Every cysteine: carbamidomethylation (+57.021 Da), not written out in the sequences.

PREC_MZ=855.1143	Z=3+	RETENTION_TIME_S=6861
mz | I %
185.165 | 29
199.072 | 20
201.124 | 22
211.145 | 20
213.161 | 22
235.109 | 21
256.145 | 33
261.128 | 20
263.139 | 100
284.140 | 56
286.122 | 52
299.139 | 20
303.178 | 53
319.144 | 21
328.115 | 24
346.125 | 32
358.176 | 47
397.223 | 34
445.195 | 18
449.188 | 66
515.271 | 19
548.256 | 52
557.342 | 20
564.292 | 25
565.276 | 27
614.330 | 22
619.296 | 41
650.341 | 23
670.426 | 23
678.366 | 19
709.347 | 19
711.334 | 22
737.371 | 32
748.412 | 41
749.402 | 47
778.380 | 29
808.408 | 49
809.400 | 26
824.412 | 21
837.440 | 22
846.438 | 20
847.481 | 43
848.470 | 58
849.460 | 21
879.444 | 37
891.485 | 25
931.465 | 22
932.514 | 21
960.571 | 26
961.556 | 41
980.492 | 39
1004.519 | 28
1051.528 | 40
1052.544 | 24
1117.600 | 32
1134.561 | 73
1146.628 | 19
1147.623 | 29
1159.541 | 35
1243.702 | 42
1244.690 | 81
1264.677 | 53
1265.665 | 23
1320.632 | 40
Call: IVGGHNAELNEWPWIVALFNAGR
Estimated probability: 99%
Alternative assignments: n/a
PTMs: none | Molecular formula: C119H175N33O31 | Bonds covered: 11 of 22 | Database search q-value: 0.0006 | From protein: Phenoloxidase-activating factor 2 (A0A8R2HRU0) | Position in protein: 292-314 | Organism: Bombyx mori | Measured neutral mass: 2562.321 Da | Residues whose order the peaks leave open: I1-V2, G3-E8, N10-E11, A17-L18, F19-N20, A21-R23
Annotation:
185.165 → a2
213.161 → b2
303.178 → y3
397.223 → int. PWI
564.292 → y5
709.347 → b13 2+
748.412 → y7
778.380 → b8
847.481 → y8
891.485 → b9
960.571 → y9
1134.561 → b11
1146.628 → y10
1243.702 → y11
1320.632 → b12

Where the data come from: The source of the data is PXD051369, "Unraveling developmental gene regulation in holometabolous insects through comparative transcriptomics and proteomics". The origin of the sample is Bombyx mori. Conditions of this sample: material: whole animal; time: pupa, day 3 post-pupation; stage: pupa. Digested with trypsin. The instrument was Orbitrap Exploris 480, and the fragmentation method was HCD.